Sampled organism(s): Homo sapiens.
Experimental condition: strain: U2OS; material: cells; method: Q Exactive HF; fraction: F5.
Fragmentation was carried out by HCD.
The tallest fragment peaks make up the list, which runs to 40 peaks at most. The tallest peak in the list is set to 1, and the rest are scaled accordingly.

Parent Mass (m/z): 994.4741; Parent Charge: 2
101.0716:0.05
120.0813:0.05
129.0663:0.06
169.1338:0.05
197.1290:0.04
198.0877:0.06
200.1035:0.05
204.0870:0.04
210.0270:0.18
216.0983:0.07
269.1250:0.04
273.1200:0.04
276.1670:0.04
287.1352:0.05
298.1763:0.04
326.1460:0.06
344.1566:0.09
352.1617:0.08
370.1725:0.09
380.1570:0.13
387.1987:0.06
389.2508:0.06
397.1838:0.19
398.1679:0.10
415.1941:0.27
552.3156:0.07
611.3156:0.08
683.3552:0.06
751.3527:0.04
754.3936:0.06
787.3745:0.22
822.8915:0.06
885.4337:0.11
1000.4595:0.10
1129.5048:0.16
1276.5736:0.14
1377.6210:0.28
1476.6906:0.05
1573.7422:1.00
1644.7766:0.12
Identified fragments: 276.1670 -> y2 +TR; 389.2508 -> y3 +L; 552.3156 -> y4 +Y; 683.3552 -> y5 +M; 754.3936 -> y6 +A; 885.4337 -> y7 +M; 1000.4595 -> y8 +D; 1129.5048 -> y9 +E; 1276.5736 -> y10 +F; 1377.6210 -> y11 +T; 1476.6906 -> y12 +V; 1573.7422 -> y13 +P; 787.3745 -> y13^2+; 1644.7766 -> y14 +A; 822.8915 -> y14^2+; 129.0663 -> b2 +AG; 216.0983 -> b3 +S; 344.1566 -> b4 +Q; 415.1941 -> b5 +A; 611.3156 -> b7 +PV; 198.0877 -> b3-H2O; 326.1460 -> b4-H2O; 397.1838 -> b5-H2O; 398.1679 -> b5-NH3; 101.0716 -> a2; 387.1987 -> a5; 169.1338 -> PV-CO internal; 197.1290 -> PV internal; 200.1035 -> QA internal; 269.1250 -> SQA-H2O internal; 273.1200 -> GSQ internal; 287.1352 -> SQA internal; 298.1763 -> PVT internal; 120.0813 -> imm F
Peptide candidates:
- AGSQAPVTFEDMAMYLTR, probability 99%
Modified residues: none | Molecular formula: C86H134N22O28S2 | Calculated monoisotopic mass: 1986.9179 Da | Precursor mass error: +7.9 ppm | Bonds covered: 15 of 17 | Protein: Zinc finger protein 436 (ZNF436, Q9C0F3) | Residues: 8-25 | Order not fixed by the main ion series: A1-G2, T17-R18